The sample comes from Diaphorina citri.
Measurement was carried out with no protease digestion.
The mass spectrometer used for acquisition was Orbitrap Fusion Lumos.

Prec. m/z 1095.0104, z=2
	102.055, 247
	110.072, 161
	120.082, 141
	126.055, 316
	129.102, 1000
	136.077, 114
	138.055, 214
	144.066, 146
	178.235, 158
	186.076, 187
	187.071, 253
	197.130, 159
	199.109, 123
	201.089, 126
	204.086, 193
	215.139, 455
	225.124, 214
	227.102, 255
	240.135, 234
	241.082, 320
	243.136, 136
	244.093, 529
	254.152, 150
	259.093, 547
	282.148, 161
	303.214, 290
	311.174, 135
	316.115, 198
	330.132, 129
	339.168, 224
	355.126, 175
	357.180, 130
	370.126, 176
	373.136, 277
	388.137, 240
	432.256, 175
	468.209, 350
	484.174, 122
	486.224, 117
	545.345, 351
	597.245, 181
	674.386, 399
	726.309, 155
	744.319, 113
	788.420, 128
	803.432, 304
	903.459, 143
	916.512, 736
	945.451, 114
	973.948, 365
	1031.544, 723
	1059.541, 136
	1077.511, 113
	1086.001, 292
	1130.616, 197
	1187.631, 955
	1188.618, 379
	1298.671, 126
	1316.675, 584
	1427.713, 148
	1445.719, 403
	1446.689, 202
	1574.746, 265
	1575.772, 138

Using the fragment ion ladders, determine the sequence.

The neutral mass is 2188.006 Da for the 2+ precursor at m/z 1095.0104.

We read the y series from the C-terminus, starting from water plus a proton (19.018):
y2 303.214: +284.196 = a mass that would fit K + R
y3 432.256: +129.042 = E
y4 545.345: +113.089 = L/I
y5 674.386: +129.041 = E
y6 803.432: +129.046 = E
y7 916.512: +113.080 = L/I
y8 1031.544: +115.032 = D
y9 1130.616: +99.072 = V
y10 1187.631: +57.015 = G
y11 1316.675: +129.044 = E
y12 1445.719: +129.044 = E
y13 1574.746: +129.027 = E
Gap between the last y ion and the whole peptide (MH+): 614.27 = an unresolved gap

Stepping through the b ions from the N-terminus, beginning from a proton (1.007):
b2 243.136: +242.129 = a mass that would fit E + L/I, or K + N
b 357.180: +114.044 = possibly N, or G + G
b 486.224: +129.044 = E
b 744.319: +258.095 = possibly E + E

Given the precursor mass, the b ion at 486.224 and the y ion at 1574.746 break bonds that are 129.05 apart: E

So far the sequence reads [gap 242.129][gap 114.044]EEEEEGVDLEELE[gap 284.196], with masses in place of the unread parts. L is written for L/I.

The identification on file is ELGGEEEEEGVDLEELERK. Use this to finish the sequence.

EL weighs 242.127, for the gap of 242.129.
GG weighs 114.043, for the gap of 114.044.
RK weighs 284.196, for the gap of 284.196.
Peptide mass: 2188.002 Da (calculated).

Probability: 99%
Fragment annotation:
- 102.055: a1
- 129.102: y1-H2O
- 187.071: int(GE)
- 215.139: a2
- 225.124: b2-H2O
- 241.082: int(EE-H2O)
- 243.136: b2
- 244.093: int(GGE)
- 259.093: int(EE)
- 282.148: b3-H2O
- 303.214: y2
- 316.115: int(GEE)
- 339.168: b4-H2O
- 357.180: b4
- 370.126: int(EEE-H2O)
- 373.136: int(GGEE)
- 388.137: int(EEE)
- 432.256: y3
- 468.209: b5-H2O
- 486.224: b5
- 545.345: y4
- 597.245: b6-H2O
- 674.386: y5
- 726.309: b7-H2O
- 744.319: b7
- 803.432: y6
- 916.512: y7
- 945.451: y16++
- 973.948: y17++
- 1031.544: y8
- 1086.001: p-H2O++
- 1130.616: y9
- 1187.631: y10
- 1298.671: y11-H2O
- 1316.675: y11
- 1427.713: y12-H2O
- 1445.719: y12
- 1574.746: y13